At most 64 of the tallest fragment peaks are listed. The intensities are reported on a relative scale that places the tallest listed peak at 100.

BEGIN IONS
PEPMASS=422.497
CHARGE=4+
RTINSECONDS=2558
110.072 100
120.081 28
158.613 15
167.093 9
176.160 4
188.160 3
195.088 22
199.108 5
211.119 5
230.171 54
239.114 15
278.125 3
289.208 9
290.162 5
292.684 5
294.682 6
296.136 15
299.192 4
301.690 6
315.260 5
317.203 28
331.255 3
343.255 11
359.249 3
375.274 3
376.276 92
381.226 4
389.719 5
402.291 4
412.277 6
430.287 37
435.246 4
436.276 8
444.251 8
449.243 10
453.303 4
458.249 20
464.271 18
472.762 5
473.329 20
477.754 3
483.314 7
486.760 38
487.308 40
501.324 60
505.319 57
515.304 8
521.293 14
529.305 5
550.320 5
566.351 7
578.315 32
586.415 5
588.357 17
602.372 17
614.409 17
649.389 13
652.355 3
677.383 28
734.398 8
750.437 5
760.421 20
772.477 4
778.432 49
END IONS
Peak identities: y1 +K(+229.16) = 376.28, y2 +E = 505.32, y3 +P = 602.37, y3^2 = 301.69, y5 +GL = 772.48, b1 +(+229.16)-S = 317.20, b2 +F = 464.27, b3 +G = 521.29, b4 +G = 578.32, b5 +V = 677.38, b6 +T = 778.43, b7^2 +H = 458.25, b8^2 +G = 486.76, y1-17 = 359.25, y2-18 = 487.31, y3-18^2 = 292.68, b6-18 = 760.42, b7-18^2 = 449.24, b8-18^2 = 477.75, a1 = 289.21, a2 = 436.28, a4 = 550.32, a5 = 649.39, a6 = 750.44, int HG-28 = 167.09, int HG = 195.09, int TH-28 = 211.12, int TH = 239.11, int THG-18 = 278.13, int THG = 296.14, immonium H = 110.07, immonium F = 120.08, tag ion = 230.17
Assignment: (+229.16)-SFGGVTHGLPEK(+229.16)
Reliability: 0.99
Competing matches: none close
Modified residues: a TMT 6/10/11-plex tag on the N-terminus and a TMT 6/10/11-plex tag on K12 | Bonds covered: 11 of 11 | Protein: Very long-chain specific acyl-CoA dehydrogenase, mitochondrial (Acadvl, P50544) | Stretches of unproven order: none

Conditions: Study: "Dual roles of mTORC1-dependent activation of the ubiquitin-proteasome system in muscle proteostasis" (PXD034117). Origin (species): Mus musculus. The sample: material: skeletal muscle. Digested with trypsin. The spectra were recorded on Q Exactive HF.